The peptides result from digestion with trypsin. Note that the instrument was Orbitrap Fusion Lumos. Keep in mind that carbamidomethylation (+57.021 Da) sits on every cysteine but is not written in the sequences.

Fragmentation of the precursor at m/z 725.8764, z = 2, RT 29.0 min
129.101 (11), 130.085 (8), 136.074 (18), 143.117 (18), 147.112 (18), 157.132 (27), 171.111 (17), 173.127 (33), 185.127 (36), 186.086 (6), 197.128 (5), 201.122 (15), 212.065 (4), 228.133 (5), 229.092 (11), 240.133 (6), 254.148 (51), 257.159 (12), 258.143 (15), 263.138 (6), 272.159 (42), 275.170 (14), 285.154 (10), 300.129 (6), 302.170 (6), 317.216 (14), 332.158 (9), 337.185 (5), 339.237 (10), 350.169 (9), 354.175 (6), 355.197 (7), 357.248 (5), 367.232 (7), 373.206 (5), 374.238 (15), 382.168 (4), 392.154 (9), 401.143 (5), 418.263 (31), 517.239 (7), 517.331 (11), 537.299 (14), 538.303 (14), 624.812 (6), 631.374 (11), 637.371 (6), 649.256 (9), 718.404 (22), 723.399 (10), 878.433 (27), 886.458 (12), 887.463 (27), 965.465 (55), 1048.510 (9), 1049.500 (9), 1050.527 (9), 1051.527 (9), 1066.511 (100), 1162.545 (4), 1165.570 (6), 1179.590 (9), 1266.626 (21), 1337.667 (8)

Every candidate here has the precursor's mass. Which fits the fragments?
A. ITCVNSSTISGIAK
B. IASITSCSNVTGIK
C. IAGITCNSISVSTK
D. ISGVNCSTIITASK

B fits best. b and y ions that find a matching peak: 2 for A, 14 for B, 4 for C and 5 for D.

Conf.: 0.99
Peak annotations: [(129.101, "y1-H2O"), (130.085, "y1-NH3"), (143.117, "int(GI-CO)"), (147.112, "y1"), (157.132, "a2"), (171.111, "int(GI)"), (173.127, "int(SI-CO)"), (185.127, "b2"), (201.122, "int(SI)"), (240.133, "int(VTG-H2O)"), (254.148, "b3-H2O"), (258.143, "int(VTG)"), (272.159, "b3"), (302.170, "int(SIT)"), (317.216, "y3"), (367.232, "b4-H2O"), (373.206, "int(ASIT)"), (418.263, "y4"), (517.331, "y5"), (624.812, "y12-H2O^2"), (631.374, "y6"), (718.404, "y7"), (878.433, "y8"), (965.465, "y9"), (1048.510, "y10-H2O"), (1066.511, "y10"), (1179.590, "y11"), (1266.626, "y12"), (1337.667, "y13")]